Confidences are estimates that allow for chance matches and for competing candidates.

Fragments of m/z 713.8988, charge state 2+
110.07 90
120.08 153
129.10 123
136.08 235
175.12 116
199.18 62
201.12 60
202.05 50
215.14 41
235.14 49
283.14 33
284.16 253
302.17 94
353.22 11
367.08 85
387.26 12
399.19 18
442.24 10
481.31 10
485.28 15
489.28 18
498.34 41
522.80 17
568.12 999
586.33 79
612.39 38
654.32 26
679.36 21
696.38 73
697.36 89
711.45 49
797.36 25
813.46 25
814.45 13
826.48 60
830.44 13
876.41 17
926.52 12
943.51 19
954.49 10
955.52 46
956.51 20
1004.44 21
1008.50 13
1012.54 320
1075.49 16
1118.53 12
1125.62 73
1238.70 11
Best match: STLIGEDVNPLIR
Confidence: 99%
Runners-up: nothing close
Molecular formula: C62H107N17O21
Calculated mass: 1425.7827 Da
Intensity explained: 30%
Bond coverage: 9 of 12
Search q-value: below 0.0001
Peak labels:
175.12 → y(1)+
284.16 → b(3)-H2O+
302.17 → b(3)+
481.31 → y(4)-NH3+
498.34 → y(4)+
612.39 → y(5)+
711.45 → y(6)+
826.48 → y(7)+
955.52 → y(8)+
1008.50 → b(10)-H2O+
1012.54 → y(9)+
1125.62 → y(10)+
1238.70 → y(11)+

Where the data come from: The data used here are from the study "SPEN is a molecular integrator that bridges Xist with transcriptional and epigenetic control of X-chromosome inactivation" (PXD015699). This sample is of Mus musculus origin. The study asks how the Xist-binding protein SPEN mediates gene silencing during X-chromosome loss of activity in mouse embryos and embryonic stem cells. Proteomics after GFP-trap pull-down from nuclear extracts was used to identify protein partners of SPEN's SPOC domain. The sample: material: nuclear extract; extract: GFP-trap immunoprecipitate. Digestion was done with trypsin. Run on Q Exactive HF-X, fragmented with HCD.